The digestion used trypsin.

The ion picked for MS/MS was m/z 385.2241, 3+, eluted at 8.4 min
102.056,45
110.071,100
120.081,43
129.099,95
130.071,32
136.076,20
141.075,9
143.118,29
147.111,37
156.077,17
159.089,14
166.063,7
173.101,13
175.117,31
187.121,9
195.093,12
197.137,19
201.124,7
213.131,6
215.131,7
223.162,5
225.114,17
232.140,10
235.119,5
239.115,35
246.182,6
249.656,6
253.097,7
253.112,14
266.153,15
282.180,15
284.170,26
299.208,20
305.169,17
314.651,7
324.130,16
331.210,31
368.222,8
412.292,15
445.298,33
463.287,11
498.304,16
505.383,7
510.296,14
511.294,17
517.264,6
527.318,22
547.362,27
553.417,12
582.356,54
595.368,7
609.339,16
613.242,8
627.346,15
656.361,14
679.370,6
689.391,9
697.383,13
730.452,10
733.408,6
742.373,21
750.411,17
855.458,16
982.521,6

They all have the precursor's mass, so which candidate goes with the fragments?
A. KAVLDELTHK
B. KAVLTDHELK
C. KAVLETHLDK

It's A: KAVLDELTHK. Totals of matched b and y ions: 11 for A, 5 for B and 5 for C.

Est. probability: 0.99
Identified fragments:
102.056	E immonium
110.071	H immonium
147.111	y1
249.656	y4^2
282.180	b3-NH3
284.170	y2
299.208	b3
305.169	y5-H2O^2
412.292	b4
498.304	y4
510.296	b5-NH3
527.318	b5
609.339	y5-H2O
627.346	y5
656.361	b6
742.373	y6
855.458	y7